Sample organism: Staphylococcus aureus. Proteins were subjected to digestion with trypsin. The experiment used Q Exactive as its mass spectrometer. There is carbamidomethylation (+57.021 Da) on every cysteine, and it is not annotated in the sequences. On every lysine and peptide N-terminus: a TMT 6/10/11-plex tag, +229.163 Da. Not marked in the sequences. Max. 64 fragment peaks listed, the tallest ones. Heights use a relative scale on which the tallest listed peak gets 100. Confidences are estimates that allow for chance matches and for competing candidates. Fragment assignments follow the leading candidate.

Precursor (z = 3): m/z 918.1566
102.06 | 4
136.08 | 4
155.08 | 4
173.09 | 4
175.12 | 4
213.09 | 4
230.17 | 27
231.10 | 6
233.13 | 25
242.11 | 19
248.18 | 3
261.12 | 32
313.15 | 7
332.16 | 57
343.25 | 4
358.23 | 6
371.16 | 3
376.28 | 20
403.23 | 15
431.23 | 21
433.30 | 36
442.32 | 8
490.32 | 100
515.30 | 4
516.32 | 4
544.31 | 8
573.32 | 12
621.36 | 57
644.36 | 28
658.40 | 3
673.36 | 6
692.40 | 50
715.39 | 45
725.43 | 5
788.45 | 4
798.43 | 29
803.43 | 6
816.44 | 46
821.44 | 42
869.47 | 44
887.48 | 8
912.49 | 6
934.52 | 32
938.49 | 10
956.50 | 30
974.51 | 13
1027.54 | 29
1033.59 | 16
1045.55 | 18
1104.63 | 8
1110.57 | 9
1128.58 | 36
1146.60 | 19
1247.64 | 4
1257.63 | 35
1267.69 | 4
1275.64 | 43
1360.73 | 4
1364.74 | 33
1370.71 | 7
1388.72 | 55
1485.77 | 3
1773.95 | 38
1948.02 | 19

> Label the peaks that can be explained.
- 376.28: y1 +K
- 433.30: y2 +G
- 490.32: y3 +G
- 621.36: y4 +M
- 692.40: y5 +A
- 821.44: y6 +E
- 934.52: y7 +L
- 1033.59: y8 +V
- 1104.63: y9 +A
- 1267.69: y10 +Y
- 1364.74: y11 +P
- 358.23: b1 +Q
- 573.32: b3 +SQ
- 644.36: b4 +A
- 715.39: b5 +A
- 816.44: b6 +T
- 887.48: b7 +A
- 974.51: b8 +S
- 1045.55: b9 +A
- 1146.60: b10 +T
- 1275.64: b11 +E
- 1388.72: b12 +L
- 1485.77: b13 +P
- 803.43: y6-H2O
- 798.43: b6-H2O
- 869.47: b7-H2O
- 956.50: b8-H2O
- 1027.54: b9-H2O
- 1128.58: b10-H2O
- 1257.63: b11-H2O
- 1370.71: b12-H2O
- 788.45: a6
- 1247.64: a11
- 1360.73: a12
- 912.49: p-NH3+++
- 155.08: AT-H2O internal
- 173.09: AT internal
- 213.09: TE-H2O internal
- 231.10: TE internal
- 233.13: PY-CO internal
- 261.12: PY internal
- 332.16: PYA internal
- 431.23: PYAV internal
- 544.31: PYAVL internal
- 673.36: PYAVLE internal
- 102.06: immonium E
- 136.08: immonium Y
- 230.17: whole tag

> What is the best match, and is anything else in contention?
QSQAATASATELPYAVLEAMGGK (near certain, 99%)

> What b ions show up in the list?
b1, b3, b4, b5, b6, b7, b8, b9, b10, b11, b12 and b13.

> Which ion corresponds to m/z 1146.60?
Assignment for m/z 1146.60: b10, i.e. the first 10 residues (QSQAATASAT), charge 1+.